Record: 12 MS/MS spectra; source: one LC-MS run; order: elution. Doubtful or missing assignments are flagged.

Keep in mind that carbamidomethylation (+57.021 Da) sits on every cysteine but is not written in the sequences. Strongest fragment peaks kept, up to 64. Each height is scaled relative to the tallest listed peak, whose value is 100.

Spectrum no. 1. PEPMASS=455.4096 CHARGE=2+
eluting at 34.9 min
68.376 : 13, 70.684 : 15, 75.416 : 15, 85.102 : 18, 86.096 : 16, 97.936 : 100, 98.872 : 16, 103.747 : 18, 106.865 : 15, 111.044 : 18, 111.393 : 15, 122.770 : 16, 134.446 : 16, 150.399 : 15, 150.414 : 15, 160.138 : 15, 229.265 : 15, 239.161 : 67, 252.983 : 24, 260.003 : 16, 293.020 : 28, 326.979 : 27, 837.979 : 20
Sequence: unidentified
Neutral mass: 908.805 Da

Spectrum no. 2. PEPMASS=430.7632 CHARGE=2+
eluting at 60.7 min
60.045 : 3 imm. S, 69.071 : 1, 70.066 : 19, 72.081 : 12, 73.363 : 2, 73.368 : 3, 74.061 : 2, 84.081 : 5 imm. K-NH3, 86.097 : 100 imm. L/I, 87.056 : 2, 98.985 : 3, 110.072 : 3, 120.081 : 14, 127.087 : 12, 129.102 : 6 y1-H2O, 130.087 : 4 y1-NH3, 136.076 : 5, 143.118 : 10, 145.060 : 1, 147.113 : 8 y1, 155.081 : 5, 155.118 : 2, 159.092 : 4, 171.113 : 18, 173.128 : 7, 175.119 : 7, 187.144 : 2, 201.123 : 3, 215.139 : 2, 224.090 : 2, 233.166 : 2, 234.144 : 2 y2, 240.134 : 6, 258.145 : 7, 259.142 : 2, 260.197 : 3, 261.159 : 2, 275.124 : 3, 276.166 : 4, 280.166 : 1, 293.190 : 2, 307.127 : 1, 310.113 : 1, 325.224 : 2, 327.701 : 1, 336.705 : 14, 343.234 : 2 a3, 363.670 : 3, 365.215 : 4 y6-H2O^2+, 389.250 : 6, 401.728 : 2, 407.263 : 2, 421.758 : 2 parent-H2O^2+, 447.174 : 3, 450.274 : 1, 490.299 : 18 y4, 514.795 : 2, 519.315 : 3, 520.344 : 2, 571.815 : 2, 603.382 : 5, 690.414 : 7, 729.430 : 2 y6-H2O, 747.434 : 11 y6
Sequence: LKEQKSK 50%; alternatively another sequence or form 50%
Neutral mass: 859.512 Da

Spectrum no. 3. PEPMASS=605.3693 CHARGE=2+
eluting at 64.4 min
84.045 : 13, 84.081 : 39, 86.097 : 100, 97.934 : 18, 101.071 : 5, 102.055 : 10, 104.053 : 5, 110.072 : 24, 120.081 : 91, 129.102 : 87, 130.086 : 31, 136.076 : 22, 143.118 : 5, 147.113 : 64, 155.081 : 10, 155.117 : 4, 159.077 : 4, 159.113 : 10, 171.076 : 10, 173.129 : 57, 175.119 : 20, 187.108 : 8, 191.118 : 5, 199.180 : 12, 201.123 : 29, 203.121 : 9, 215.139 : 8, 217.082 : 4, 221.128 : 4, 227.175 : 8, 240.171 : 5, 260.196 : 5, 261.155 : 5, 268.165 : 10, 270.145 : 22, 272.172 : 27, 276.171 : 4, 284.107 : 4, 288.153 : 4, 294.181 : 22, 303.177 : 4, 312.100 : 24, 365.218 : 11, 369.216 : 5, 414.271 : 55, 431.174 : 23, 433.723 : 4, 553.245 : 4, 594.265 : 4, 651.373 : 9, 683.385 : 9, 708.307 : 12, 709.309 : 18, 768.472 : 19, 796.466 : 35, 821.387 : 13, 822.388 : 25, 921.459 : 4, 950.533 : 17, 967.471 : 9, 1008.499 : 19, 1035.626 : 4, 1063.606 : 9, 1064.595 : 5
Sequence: none found
Neutral mass: 1208.724 Da

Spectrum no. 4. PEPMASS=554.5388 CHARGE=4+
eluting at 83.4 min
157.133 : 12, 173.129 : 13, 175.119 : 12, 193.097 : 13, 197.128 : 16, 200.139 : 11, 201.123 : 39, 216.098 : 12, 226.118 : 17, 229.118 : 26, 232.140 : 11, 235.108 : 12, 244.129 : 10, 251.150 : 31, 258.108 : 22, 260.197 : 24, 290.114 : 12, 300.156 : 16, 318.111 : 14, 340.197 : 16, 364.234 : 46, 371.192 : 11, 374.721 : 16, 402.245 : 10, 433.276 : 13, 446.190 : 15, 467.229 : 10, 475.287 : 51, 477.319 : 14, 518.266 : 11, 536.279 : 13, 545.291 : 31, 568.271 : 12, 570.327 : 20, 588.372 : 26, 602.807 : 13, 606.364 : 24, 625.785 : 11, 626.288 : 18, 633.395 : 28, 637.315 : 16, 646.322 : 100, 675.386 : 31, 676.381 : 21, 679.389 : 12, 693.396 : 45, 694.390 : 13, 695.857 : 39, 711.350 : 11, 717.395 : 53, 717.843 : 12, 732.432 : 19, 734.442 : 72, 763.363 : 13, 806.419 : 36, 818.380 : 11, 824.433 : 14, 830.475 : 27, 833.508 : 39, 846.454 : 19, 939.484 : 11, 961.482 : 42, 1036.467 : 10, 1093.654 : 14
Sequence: not identified
Neutral mass: 2214.126 Da

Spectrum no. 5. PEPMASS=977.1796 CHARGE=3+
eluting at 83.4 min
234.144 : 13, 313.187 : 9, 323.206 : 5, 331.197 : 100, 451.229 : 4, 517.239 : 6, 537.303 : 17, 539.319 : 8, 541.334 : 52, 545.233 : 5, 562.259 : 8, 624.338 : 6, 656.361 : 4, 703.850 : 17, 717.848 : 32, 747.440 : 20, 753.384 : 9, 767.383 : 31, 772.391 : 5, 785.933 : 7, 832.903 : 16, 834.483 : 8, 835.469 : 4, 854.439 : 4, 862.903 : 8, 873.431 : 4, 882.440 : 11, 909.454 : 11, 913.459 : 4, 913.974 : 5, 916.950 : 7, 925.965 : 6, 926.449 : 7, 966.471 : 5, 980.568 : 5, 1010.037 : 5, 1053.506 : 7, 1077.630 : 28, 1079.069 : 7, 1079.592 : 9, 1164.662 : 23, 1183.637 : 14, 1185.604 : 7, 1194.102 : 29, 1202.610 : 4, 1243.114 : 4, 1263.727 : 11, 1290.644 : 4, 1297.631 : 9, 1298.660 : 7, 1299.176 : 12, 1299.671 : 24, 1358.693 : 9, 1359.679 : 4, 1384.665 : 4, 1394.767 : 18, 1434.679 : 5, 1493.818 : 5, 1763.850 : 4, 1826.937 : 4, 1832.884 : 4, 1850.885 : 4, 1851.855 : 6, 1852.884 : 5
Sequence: unassigned
Neutral mass: 2928.517 Da

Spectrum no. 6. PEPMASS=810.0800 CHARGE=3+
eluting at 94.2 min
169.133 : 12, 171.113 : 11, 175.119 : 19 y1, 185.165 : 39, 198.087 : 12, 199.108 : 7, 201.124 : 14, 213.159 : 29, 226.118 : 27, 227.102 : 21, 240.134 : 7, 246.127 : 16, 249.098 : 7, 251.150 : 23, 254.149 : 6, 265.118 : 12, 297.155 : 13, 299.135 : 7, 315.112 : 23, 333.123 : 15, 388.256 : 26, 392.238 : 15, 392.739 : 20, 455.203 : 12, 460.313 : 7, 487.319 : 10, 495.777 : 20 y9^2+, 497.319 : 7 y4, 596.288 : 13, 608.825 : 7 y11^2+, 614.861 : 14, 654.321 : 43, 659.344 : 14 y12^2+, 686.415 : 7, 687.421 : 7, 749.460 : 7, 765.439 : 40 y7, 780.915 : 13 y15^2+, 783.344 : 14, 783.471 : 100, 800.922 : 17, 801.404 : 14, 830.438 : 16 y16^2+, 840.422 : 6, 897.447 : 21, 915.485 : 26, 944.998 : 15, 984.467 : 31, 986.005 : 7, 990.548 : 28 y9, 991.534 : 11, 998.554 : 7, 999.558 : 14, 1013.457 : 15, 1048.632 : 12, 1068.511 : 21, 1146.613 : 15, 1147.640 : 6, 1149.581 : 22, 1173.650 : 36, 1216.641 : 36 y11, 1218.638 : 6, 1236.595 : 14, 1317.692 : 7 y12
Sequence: MGFGFVEVGSVTPEPQPGNPKPR isolated at M+1 90%
Modifications: none; Theoretical neutral mass: 2426.2053 Da; Intensity explained: 18%; Cleavages seen: 8 of 22; Neutral mass: 2427.218 Da (M+1 peak); Stretches of unproven order: M1-E7, G9-V11, P13-E14, P15-Q16, P17-N19, P20-P22

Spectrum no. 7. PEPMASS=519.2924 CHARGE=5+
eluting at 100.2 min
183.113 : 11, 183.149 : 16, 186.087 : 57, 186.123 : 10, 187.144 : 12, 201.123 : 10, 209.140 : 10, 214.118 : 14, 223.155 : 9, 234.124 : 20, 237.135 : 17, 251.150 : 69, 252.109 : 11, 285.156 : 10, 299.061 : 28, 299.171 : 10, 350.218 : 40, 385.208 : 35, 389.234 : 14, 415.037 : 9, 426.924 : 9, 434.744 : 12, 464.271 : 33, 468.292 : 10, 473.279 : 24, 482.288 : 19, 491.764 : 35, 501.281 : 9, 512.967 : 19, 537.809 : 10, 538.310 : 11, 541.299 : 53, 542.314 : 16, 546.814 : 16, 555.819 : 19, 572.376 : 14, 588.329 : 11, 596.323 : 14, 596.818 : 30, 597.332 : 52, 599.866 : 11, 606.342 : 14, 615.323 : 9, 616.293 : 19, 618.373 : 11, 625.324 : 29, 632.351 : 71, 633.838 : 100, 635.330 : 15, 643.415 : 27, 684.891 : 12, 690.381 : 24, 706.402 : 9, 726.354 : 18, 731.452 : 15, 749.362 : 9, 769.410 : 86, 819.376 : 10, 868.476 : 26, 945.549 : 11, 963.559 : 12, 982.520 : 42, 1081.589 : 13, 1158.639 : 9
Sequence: no confident match
Neutral mass: 2591.426 Da

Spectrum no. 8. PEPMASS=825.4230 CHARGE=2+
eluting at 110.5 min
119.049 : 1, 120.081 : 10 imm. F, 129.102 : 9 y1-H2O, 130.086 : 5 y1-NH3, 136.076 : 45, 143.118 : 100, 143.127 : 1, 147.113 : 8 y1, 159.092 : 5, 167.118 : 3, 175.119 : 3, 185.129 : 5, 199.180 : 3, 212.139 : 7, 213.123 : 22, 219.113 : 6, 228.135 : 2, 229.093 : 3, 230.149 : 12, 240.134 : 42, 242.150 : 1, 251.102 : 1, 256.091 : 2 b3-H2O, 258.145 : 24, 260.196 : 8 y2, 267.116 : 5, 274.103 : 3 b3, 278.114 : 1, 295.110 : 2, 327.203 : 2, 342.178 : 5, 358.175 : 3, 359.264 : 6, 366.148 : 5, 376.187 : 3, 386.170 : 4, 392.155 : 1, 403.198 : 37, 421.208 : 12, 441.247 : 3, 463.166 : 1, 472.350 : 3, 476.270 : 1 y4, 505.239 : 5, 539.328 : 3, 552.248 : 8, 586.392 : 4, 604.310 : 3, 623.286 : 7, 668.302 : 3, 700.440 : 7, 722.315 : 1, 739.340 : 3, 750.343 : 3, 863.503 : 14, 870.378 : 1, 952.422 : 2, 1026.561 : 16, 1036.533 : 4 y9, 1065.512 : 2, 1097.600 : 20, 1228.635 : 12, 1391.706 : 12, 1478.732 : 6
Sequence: GTDINIENFAVSELK 55%; alternatively another sequence or form 45%
Neutral mass: 1648.831 Da

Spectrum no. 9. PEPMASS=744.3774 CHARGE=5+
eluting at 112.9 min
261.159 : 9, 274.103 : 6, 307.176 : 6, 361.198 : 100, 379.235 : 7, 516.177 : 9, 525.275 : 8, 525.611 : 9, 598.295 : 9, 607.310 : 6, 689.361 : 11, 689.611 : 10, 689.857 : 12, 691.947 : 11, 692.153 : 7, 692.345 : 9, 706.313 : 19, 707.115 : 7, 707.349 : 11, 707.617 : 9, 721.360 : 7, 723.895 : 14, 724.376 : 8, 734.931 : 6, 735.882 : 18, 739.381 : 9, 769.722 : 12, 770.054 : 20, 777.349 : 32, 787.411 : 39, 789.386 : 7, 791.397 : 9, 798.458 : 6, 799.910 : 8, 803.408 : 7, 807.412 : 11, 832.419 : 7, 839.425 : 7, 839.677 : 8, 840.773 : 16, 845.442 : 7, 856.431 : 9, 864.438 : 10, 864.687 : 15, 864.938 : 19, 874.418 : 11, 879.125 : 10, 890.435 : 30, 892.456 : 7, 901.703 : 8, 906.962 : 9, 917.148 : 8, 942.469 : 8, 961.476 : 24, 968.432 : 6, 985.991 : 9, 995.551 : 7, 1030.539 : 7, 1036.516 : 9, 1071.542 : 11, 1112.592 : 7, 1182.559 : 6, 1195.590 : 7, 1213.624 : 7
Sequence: unknown
Neutral mass: 3716.851 Da

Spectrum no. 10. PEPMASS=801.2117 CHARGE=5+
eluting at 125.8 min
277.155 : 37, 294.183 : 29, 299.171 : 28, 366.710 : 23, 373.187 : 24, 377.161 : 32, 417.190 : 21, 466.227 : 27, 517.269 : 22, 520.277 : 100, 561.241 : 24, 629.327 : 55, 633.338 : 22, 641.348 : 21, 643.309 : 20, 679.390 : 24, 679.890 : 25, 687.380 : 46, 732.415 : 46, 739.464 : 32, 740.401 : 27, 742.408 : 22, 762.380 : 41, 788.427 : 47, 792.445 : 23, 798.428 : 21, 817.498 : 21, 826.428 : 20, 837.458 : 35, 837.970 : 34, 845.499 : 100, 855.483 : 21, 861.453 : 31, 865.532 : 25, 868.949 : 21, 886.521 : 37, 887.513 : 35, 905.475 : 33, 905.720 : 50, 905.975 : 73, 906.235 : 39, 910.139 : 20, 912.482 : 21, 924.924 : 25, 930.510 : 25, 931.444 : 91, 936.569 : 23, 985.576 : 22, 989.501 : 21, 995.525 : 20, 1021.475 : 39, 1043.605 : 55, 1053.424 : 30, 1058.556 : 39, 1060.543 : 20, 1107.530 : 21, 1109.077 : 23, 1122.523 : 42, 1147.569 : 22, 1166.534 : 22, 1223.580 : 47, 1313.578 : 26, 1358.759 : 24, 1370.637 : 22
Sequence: none found
Neutral mass: 4001.022 Da

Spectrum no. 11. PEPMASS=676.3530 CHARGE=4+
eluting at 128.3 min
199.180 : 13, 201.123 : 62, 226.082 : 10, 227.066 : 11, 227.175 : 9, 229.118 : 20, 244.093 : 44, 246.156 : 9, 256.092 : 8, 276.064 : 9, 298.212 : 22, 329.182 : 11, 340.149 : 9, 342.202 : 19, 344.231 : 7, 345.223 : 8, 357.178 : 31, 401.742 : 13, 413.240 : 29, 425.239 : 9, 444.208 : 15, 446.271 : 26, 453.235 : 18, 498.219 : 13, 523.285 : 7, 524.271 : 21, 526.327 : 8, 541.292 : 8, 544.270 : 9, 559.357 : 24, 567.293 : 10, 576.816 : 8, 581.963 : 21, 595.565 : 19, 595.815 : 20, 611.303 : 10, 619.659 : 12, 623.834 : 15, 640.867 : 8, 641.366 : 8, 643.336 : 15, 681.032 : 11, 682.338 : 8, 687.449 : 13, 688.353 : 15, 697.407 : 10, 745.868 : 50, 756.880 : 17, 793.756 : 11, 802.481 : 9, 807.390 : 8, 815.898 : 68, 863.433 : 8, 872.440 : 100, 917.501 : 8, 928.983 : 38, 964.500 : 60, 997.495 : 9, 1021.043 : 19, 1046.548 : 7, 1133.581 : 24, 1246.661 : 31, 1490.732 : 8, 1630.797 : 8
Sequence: no reliable match
Neutral mass: 2701.383 Da

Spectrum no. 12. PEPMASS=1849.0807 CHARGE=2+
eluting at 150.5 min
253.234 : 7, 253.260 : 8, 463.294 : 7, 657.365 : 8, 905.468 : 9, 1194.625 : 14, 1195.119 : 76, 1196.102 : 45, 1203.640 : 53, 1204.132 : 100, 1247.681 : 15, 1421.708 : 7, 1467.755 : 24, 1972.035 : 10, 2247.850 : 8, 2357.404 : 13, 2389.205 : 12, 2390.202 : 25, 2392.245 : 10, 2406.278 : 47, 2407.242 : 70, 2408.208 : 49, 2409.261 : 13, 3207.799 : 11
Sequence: unassigned
Neutral mass: 3696.147 Da

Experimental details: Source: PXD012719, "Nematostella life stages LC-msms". The sample is from Nematostella vectensis. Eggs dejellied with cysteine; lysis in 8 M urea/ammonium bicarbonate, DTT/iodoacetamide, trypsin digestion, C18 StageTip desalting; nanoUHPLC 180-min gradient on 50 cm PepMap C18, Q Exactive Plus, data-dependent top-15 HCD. Proteins were cut into peptides with trypsin. Note that fragmentation was by HCD.